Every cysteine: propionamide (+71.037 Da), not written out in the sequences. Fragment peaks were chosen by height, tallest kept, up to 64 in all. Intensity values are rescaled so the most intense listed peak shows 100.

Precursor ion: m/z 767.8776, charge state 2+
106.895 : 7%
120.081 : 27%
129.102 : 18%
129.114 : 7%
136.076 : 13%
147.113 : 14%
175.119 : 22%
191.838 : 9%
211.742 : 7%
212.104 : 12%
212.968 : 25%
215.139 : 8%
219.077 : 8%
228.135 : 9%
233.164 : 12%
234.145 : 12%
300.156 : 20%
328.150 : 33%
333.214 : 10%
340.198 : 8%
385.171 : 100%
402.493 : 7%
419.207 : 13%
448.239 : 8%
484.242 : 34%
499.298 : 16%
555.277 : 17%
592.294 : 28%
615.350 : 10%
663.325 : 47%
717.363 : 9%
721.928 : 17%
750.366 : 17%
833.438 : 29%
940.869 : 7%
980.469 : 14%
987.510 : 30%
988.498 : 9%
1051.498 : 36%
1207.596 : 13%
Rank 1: (+27.99)-ADIGVAM(+15.99)GIAGSDVSK - fairly confident, 90%
Modifications: formylation on the N-terminus and oxidation on M7 | Formula: C63H107N17O25S | Error: +4.0 ppm | Residues whose order the peaks leave open: A1-I3, G8-I9, G11-S12
Peaks accounted for:
106.895 : 7% "?"
120.081 : 27% "?"
129.102 : 18% "y(1)-H2O"
129.114 : 7% "?"
136.076 : 13% "?"
147.113 : 14% "y(1)"
175.119 : 22% "?"
191.838 : 9% "?"
211.742 : 7% "?"
212.104 : 12% "?"
212.968 : 25% "?"
215.139 : 8% "?"
219.077 : 8% "?"
228.135 : 9% "internal GVA"
233.164 : 12% "?"
234.145 : 12% "y(2)"
300.156 : 20% "a(3)"
328.150 : 33% "b(3)"
333.214 : 10% "y(3)"
340.198 : 8% "?"
385.171 : 100% "b(4)"
402.493 : 7% "?"
419.207 : 13% "?"
448.239 : 8% "y(4)"
484.242 : 34% "b(5)"
499.298 : 16% "?"
555.277 : 17% "b(6)"
592.294 : 28% "y(6)"
615.350 : 10% "?"
663.325 : 47% "y(7)"
717.363 : 9% "?"
721.928 : 17% "?"
750.366 : 17% "?"
833.438 : 29% "y(9)"
940.869 : 7% "?"
980.469 : 14% "y(10)"
987.510 : 30% "y(11)-CH4SO"
988.498 : 9% "?"
1051.498 : 36% "y(11)"
1207.596 : 13% "y(13)"

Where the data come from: Origin (species): Bos taurus. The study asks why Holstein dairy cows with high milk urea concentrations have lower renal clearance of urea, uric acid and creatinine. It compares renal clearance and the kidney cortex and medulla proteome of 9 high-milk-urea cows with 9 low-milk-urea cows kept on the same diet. The sample: strain: German Holstein; material: kidney cortex and medulla; medium: total mixed ration, 15% crude protein. Peptides were produced with trypsin as the protease. Instrument of acquisition: Q Exactive HF.